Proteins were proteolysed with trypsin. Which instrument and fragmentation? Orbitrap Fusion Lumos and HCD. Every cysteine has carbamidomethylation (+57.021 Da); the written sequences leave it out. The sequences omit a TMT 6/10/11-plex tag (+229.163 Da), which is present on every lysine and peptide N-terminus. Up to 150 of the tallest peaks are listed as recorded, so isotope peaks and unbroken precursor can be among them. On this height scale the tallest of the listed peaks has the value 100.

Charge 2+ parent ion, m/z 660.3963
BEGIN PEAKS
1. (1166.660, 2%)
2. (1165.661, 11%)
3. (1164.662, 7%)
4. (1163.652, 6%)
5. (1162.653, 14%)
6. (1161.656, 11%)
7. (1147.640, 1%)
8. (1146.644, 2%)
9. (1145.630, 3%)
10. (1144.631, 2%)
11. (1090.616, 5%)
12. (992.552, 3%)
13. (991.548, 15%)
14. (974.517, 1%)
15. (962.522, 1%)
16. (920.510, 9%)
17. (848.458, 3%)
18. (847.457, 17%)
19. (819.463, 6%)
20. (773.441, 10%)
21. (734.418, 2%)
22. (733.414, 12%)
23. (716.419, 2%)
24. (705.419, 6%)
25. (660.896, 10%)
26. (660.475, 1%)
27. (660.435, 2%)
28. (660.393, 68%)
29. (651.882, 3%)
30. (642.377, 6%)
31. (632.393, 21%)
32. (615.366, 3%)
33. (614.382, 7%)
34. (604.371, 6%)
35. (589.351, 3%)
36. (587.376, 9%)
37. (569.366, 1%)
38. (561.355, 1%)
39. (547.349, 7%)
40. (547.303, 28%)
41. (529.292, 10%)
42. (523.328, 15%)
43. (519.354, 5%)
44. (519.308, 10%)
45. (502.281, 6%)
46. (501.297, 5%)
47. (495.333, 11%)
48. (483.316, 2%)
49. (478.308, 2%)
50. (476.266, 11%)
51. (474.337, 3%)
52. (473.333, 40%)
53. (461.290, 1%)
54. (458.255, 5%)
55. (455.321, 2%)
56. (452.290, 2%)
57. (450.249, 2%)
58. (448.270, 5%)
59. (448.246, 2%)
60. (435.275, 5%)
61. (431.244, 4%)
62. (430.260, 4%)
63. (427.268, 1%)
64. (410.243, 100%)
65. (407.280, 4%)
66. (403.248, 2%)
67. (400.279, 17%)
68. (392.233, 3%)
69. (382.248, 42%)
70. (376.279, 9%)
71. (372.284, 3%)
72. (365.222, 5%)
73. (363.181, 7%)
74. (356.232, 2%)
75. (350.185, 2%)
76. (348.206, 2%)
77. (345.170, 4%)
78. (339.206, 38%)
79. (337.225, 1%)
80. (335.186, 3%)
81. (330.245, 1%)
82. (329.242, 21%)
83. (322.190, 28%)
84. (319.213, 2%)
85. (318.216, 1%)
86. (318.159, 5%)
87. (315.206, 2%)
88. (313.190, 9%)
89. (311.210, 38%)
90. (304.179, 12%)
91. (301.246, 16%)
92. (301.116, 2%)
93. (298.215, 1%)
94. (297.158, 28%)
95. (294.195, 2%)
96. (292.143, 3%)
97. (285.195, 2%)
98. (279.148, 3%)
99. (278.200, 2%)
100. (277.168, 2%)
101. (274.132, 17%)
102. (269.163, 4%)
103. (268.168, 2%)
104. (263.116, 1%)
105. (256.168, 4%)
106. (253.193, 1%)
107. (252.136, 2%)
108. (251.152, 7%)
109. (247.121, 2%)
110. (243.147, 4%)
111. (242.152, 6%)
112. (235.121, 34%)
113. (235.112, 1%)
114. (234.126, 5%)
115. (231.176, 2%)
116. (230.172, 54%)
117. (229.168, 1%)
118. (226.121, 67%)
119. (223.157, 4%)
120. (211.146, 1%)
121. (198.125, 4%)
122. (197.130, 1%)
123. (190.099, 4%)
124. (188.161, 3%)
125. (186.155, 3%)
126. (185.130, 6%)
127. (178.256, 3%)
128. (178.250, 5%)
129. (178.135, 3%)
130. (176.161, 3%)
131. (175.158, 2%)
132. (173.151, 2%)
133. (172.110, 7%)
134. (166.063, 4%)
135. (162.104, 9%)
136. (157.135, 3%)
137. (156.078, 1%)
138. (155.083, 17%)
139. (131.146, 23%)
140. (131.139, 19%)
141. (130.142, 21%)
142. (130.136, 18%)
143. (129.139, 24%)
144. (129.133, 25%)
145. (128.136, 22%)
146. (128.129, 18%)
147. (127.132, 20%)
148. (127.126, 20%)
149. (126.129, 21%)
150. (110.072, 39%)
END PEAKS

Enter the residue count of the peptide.
8 amino acid residues.

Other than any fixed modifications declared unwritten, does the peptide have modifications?
None.

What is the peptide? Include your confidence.
VAFGENPK
Assignment confidence: confident, 99%

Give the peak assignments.
376.28 is y1, 473.33 is y2, 587.38 is y3, 716.42 is y4, 773.44 is y5, 920.51 is y6, 991.55 is y7, 329.24 is b1, 400.28 is b2, 547.35 is b3, 604.37 is b4, 733.41 is b5, 847.46 is b6, 455.32 is y2-H2O, 569.37 is y3-H2O, 974.52 is y7-NH3, 301.25 is a1, 372.28 is a2, 519.35 is a3, 705.42 is a5, 819.46 is a6, 651.88 is p-NH3++, 660.39 is p++, 230.17 is cleaved tag, 126.13 is reporter, 127.13 is reporter, 127.13 is reporter, 128.13 is reporter, 128.14 is reporter, 129.13 is reporter, 129.14 is reporter, 130.14 is reporter, 130.14 is reporter, 131.14 is reporter, 131.15 is reporter, 231.18 is cleaved tag isotope, 330.25 is b1 isotope, 474.34 is y2 isotope, 660.90 is p++ isotope, 734.42 is b5 isotope, 848.46 is b6 isotope, 992.55 is y7 isotope

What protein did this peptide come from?
Amidohydrolase (Dhaf_1389, B8G2C7), residues 153 to 160 (shared; other genes: 1).

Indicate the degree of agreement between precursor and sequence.
The theoretical m/z is 660.3898, which gives an error of +9.8 ppm.